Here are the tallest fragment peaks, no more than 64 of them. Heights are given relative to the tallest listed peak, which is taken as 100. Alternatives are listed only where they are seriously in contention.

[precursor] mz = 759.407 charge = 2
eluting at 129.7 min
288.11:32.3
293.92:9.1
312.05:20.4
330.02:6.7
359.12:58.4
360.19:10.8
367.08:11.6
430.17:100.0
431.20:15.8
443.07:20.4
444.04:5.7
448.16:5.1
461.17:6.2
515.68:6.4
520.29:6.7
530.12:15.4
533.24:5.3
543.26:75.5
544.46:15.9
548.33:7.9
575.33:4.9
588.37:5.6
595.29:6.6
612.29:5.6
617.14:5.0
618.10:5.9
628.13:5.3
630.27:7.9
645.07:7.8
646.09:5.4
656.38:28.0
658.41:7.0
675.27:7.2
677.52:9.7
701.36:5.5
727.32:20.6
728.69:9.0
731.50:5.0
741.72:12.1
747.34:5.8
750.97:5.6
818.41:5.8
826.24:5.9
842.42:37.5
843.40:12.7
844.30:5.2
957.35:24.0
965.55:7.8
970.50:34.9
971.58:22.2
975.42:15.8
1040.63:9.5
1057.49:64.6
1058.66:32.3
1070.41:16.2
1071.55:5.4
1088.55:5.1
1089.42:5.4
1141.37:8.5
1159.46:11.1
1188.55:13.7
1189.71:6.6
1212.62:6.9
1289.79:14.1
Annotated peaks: 288.11 is y2 | 312.05 is b3-H2O | 330.02 is b3 | 359.12 is y3 | 360.19 is y3 isotope | 430.17 is y4 | 431.20 is y4 isotope | 443.07 is b4-H2O | 444.04 is b4-H2O isotope | 461.17 is b4 | 530.12 is b5-H2O | 543.26 is y5 | 544.46 is y5 isotope | 656.38 is y6 | 727.32 is y7 | 842.42 is y8 | 843.40 is y8 isotope | 957.35 is b9-H2O | 970.50 is y9 | 971.58 is y9 isotope | 975.42 is b9 | 1057.49 is y10 | 1058.66 is y10 isotope | 1070.41 is b10-H2O | 1088.55 is b10 | 1159.46 is b11 | 1188.55 is y11 | 1189.71 is y11 isotope | 1212.62 is b12-H2O | 1289.79 is y12
Candidate sequences:
1) EVTMSQDALLAALR (0.99)
PTMs: none
Formula: C64H112N18O22S
Theoretical neutral mass: 1516.7919 Da
Explained intensity: 76%
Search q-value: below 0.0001
Source protein: DNA polymerase III subunit delta' (holB, P28631)
Residues: 179-192
Species: Escherichia coli
Order taken from the database: E1-V2, L13-R14

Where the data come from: Organism: Escherichia coli. Recorded for this sample: material: cells. The proteins underwent trypsin digestion. Spectra from LTQ Orbitrap Elite, fragmentation method CID. Fragment masses are of low resolution, good to about 0.5 m/z.